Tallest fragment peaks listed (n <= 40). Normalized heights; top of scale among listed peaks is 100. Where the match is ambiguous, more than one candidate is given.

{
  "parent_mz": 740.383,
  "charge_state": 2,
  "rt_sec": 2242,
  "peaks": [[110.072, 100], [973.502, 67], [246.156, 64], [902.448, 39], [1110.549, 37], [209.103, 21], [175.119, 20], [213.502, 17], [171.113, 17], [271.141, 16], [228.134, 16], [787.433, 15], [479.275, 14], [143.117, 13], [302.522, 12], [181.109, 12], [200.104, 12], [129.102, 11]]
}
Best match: VAGAAHADEVLAEAR, probability 99%
Calculated monoisotopic mass: 1478.7478 Da | Matched intensity: 89% | Backbone bonds with an ion: 8 of 14 | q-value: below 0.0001 | Precursor neutral mass: 1478.751 Da
Labelled peaks: 110.072 [imm H], 143.117 [a2], 171.113 [b2], 175.119 [y1], 181.109 [internal AH-CO], 200.104 [internal AGA], 209.103 [internal AH], 228.134 [b3], 246.156 [y2], 271.141 [internal AGAA], 787.433 [y7], 902.448 [y8], 973.502 [y9], 1110.549 [y10]

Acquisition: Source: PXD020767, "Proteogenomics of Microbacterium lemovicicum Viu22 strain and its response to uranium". The sample under study is from Microbacterium sp. LEw-1055. The sample: strain: Viu22. The proteins were cleaved with trypsin. The spectra were recorded on Q Exactive HF.